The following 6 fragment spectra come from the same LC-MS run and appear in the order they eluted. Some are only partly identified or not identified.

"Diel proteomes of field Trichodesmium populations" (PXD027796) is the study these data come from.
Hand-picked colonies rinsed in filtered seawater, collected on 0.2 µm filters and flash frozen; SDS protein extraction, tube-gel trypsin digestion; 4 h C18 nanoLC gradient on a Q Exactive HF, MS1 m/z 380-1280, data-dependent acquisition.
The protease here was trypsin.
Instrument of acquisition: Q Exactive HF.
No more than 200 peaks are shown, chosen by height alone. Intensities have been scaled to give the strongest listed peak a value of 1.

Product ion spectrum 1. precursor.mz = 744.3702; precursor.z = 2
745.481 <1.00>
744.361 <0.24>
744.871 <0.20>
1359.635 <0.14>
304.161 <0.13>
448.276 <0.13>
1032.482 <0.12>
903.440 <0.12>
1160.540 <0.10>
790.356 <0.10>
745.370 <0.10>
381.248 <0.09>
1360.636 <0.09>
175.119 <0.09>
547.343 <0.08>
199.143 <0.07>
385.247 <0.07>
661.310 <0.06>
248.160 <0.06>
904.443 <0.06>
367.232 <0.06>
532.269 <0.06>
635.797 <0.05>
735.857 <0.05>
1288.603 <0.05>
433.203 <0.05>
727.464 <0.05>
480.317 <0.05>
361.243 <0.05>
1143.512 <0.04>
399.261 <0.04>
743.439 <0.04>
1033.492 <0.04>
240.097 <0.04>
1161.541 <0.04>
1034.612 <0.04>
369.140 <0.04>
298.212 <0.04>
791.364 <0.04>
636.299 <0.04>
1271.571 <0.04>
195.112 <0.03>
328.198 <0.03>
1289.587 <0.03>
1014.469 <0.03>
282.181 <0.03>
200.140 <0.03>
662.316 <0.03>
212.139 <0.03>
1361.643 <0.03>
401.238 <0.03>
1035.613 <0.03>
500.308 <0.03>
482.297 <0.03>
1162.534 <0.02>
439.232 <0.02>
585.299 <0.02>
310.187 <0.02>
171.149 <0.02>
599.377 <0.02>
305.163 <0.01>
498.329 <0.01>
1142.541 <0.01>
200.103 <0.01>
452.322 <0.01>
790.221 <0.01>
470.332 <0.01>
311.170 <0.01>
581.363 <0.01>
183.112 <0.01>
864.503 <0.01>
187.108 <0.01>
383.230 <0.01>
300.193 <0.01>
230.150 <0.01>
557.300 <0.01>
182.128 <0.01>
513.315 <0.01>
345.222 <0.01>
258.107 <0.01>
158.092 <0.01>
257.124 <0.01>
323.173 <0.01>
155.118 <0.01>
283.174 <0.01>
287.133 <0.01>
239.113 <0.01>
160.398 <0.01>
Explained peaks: y1 +R (175.119), y2 +E (304.161), y5 +E(+14.02)AE(+14.02) (661.310), y6 +E (790.356), y7 +L (903.440), y8 +E (1032.482), y9 +Q (1160.540), y10 +Q (1288.603), y11 +A (1359.635), b2 +KA (200.140), b3 +Q (328.198), b5 +QE (585.299), y1-NH3 (158.092), y2-NH3 (287.133), y8-H2O (1014.469), y9-H2O (1142.541), y9-NH3 (1143.512), y10-NH3 (1271.571), y10-H2O²⁺ (635.797), b2-H2O (182.128), b2-NH3 (183.112), b3-H2O (310.187), b3-NH3 (311.170), b4-NH3 (439.232), a5 (557.300), precursor-NH3²⁺ (735.857), int(AQ) (200.103), int(QE-H2O) (240.097), int(QQ) (257.124), int(QE) (258.107), y2 M+1 (305.163), y10-H2O²⁺ M+1 (636.299), y5 M+1 (662.316), y6 M+1 (791.364), y7 M+1 (904.443), y8 M+1 (1033.492), y9 M+1 (1161.541), y11 M+1 (1360.636), y11 M+2 (1361.643)
Shortlist:
- KAQQELEE(+14.02)AE(+14.02)ER (40%)
- KAQQELEEAE(+14.02)E(+14.02)R (15%)
- KAQQELE(+14.02)E(+14.02)AEER (10%)
- another sequence or form (35%)

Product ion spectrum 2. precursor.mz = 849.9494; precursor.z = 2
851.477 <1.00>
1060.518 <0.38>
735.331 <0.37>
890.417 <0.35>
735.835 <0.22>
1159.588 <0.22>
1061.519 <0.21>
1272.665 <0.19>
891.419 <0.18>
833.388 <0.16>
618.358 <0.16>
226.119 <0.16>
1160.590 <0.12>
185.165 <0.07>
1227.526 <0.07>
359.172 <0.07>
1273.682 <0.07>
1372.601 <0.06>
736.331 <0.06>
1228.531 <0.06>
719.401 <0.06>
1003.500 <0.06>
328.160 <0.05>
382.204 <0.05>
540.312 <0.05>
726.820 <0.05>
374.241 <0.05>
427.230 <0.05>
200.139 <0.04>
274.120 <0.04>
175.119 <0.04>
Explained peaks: y1 +R (175.119), y8 (833.388), y9 +G (890.417), y10 +I (1003.500), y11 +G (1060.518), y12 +V (1159.588), y13 +L (1272.665), b5 (328.160), b6 +V (427.230), b7 +L (540.312), int(PGA) (226.119), y9 M+1 (891.419), y11 M+1 (1061.519), y12 M+1 (1160.590)
Shortlist:
- AGAAGVLVGIGPGAAC(+71.04)TSR (35%)
- another sequence or form (65%)

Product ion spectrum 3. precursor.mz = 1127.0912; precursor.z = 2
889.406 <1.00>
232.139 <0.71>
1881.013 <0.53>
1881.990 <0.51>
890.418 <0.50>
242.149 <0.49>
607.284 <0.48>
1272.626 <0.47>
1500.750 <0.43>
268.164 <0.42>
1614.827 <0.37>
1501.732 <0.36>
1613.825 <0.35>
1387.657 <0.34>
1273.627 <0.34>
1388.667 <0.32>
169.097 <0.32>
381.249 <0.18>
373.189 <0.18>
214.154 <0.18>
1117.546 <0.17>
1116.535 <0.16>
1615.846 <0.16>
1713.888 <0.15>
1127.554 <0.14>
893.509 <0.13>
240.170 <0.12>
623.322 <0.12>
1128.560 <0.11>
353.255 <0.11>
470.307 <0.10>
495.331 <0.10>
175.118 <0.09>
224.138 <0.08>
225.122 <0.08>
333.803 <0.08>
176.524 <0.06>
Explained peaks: y1 +R (175.118), y2 +G (232.139), y5 +PYD (607.284), y8 +PAN (889.406), y10 +QV (1116.535), y12 +GV (1272.626), y13 +N(+0.98) (1387.657), y14 +L (1500.750), y15 +I (1613.825), b2 +QL (242.149), b3 +M (373.189), b2-H2O (224.138), b2-NH3 (225.122), b6-NH3 (623.322), a2 (214.154), int(PA) (169.097), int(PAV) (268.164), int(PAVI) (381.249), y10 M+1 (1117.546), y12 M+1 (1273.627), y13 M+1 (1388.667), y15 M+1 (1614.827)
Shortlist:
- QLMPAVILN(+0.98)GVQVPANPYDGR (99%)

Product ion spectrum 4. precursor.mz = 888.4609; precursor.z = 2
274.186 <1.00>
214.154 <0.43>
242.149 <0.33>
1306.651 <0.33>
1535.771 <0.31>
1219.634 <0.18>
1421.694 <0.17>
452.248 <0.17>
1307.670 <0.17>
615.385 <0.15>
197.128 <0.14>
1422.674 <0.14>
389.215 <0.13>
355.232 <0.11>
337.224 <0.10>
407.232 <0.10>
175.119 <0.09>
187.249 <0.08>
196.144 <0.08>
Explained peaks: none
Shortlist: unassigned

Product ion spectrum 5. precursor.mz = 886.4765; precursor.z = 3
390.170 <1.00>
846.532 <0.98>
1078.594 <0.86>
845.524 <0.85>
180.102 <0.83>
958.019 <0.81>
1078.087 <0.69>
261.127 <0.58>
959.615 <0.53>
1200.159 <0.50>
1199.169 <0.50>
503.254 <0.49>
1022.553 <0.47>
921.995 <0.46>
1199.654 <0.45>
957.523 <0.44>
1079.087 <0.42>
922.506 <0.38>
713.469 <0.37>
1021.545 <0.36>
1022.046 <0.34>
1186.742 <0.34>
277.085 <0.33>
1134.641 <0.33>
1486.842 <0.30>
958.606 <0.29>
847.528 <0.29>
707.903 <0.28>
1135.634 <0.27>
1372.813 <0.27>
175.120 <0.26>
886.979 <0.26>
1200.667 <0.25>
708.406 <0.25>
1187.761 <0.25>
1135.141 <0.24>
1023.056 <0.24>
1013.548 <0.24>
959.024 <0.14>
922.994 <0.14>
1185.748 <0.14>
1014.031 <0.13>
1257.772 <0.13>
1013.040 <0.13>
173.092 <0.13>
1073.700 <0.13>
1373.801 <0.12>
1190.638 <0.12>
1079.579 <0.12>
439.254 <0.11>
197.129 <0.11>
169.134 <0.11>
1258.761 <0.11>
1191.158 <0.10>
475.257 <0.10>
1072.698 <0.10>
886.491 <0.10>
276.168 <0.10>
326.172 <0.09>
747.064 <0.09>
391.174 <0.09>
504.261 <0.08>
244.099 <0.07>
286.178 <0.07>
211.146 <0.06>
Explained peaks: y1 +R (175.120), y6 (713.469), y12²⁺ (707.903), y16²⁺ (921.995), y17²⁺ +A (957.523), y18²⁺ +Q (1021.545), y19²⁺ +L (1078.087), y20²⁺ +L (1134.641), b3 +VM(+15.99)E(+14.02) (390.170), b4 +L (503.254), y18-NH3²⁺ (1013.040), b3-CH4SO (326.172), b4-CH4SO (439.254), a4 (475.257), b3 M+1 (391.174), b4 M+1 (504.261), y12²⁺ M+1 (708.406), y17²⁺ M+1 (958.019), y18-NH3²⁺ M+1 (1013.548), y18²⁺ M+1 (1022.046), y18²⁺ M+2 (1022.553), y18²⁺ M+3 (1023.056), y19²⁺ M+1 (1078.594), y19²⁺ M+2 (1079.087), y20²⁺ M+1 (1135.141), y20²⁺ M+2 (1135.634)
Shortlist:
- VM(+15.99)E(+14.02)LLQAAIEDTVSRED(+14.02)LAILQR (20%)
- VM(+15.99)E(+14.02)LLQAAIEDTVSRE(+14.02)DLAILQR (15%)
- another sequence or form (65%)

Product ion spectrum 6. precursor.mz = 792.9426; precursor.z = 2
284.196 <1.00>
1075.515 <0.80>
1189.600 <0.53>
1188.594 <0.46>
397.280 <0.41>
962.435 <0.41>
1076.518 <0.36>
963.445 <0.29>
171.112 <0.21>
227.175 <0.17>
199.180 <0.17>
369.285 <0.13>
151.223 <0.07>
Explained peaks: y9 (962.435), y10 +L (1075.515), y11 +I (1188.594), b2 +GI (171.112), b3 +L (284.196), b4 +L (397.280), a4 (369.285), int(IL-CO) (199.180), int(IL) (227.175), y9 M+1 (963.445), y10 M+1 (1076.518), y11 M+1 (1189.600)
Shortlist:
- GILLILDEVQAGMGR (90%)